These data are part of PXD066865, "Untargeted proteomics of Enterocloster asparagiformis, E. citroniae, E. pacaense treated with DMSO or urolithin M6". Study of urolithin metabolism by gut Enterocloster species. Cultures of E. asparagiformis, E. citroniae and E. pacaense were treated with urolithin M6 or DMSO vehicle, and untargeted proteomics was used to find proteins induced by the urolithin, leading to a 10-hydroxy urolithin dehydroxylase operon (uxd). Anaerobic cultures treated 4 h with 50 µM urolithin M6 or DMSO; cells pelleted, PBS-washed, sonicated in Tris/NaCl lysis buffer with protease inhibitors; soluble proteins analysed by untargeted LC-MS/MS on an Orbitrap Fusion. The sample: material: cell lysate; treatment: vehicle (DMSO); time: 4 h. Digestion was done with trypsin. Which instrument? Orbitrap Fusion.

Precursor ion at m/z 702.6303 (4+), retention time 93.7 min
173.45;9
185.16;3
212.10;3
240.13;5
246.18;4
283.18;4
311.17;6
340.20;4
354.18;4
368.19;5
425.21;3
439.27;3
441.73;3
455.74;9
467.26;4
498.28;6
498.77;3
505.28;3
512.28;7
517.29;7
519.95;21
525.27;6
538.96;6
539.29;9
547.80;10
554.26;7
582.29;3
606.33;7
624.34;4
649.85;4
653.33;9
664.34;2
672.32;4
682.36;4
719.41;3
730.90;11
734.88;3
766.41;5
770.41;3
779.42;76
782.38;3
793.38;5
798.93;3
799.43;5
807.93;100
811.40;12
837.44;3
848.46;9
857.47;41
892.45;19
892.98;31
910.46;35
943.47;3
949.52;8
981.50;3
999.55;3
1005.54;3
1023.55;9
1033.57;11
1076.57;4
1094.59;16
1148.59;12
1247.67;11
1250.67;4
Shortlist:
1. EKPQQAEVIAVGPGGVVDGKEITMQVK	confident, 99%
Precursor mass error: +0.8 ppm
Bonds covered: 16 of 26
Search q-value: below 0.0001
Neutral mass: 2806.492 Da
Stretches of unproven order: E1-A6, G14-V16, G19-K20, M24-Q25, V26-K27
What each peak is:
y2 +VK	246.18
y4 +MQ	505.28
y5 +T	606.33
y6 +I	719.41
y7 +E	848.46
y9 +GK	1033.57
y9++	517.29
y10 +D	1148.59
y11 +V	1247.67
y11++	624.34
y14++ +GGV	730.90
y15++ +P	779.42
y15+++	519.95
y16++ +G	807.93
y16+++	538.96
y17++ +V	857.47
y18++ +A	892.98
y19++ +I	949.52
b6	682.36
b7 +E	811.40
b8 +V	910.46
b8++	455.74
b9 +I	1023.55
b9++	512.28
b10 +A	1094.59
b10++	547.80
b12 +VG	1250.67
y15-H2O++	770.41
y16-H2O++	798.93
y16-NH3++	799.43
b2-H2O	240.13
b6-H2O	664.34
b7-H2O	793.38
b8-H2O	892.45
b9-H2O	1005.54
b10-H2O	1076.57
int(GPG)	212.10
int(VGPG)	311.17
int(PQQ)	354.18
int(PQQA)	425.21
int(PQQAE)	554.26
int(PQQAEV)	653.33
y16+++ isotope	539.29